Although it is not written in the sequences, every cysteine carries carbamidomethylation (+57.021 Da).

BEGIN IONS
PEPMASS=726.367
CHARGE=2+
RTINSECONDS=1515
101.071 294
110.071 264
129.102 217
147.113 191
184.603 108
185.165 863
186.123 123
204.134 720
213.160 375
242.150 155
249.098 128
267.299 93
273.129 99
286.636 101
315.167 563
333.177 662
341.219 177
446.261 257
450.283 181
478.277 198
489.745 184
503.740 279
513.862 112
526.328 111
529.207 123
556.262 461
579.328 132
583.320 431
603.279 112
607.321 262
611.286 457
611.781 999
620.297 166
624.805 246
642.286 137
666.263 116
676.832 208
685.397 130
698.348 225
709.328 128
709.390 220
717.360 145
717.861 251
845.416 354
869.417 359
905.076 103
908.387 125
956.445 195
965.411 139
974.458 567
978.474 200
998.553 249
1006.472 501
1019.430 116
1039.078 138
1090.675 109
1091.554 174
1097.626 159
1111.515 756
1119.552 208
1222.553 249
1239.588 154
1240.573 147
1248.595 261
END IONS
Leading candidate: VIQHEFDHIEGK
Assignment confidence: 0.99
Mods: none | Calculated mass: 1450.7205 Da | Intensity explained: 80% | Protein match: Peptide deformylase (def, A0A1P8JKZ6) | Residues: 138-149 | Stretches of unproven order: none
Fragment ions: y1 +K (147.113), y2 +G (204.134), y3 +E (333.177), y4 +I (446.261), y5 +H (583.320), y6 +D (698.348), y7 +F (845.416), y8 +E (974.458), y9 +H (1111.515), y9^2 (556.262), y10^2 +Q (620.297), y11^2 +I (676.832), b2 +VI (213.160), b3 +Q (341.219), b4 +H (478.277), b5 +E (607.321), b7 +FD (869.417), b8 +H (1006.472), b8^2 (503.740), b9 +I (1119.552), b10 +E (1248.595), b10^2 (624.805), y1-H2O (129.102), y2-H2O (186.123), y3-H2O (315.167), y8-H2O (956.445), y10-NH3 (1222.553), y10-H2O^2 (611.286), y10-NH3^2 (611.781), a2 (185.165), a4 (450.283), a5 (579.328), a8 (978.474), parent-H2O^2 (717.360), parent-NH3^2 (717.861), IQ internal (242.150), HEFD internal (529.207), imm. Q (101.071), imm. H (110.071)

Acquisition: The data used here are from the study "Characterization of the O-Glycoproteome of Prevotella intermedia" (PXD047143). Sample species: Prevotella intermedia ATCC 25611 = DSM 20706. Sample conditions: strain: ATCC 25611. The protease used was trypsin. The peptides were measured on Orbitrap Fusion Lumos.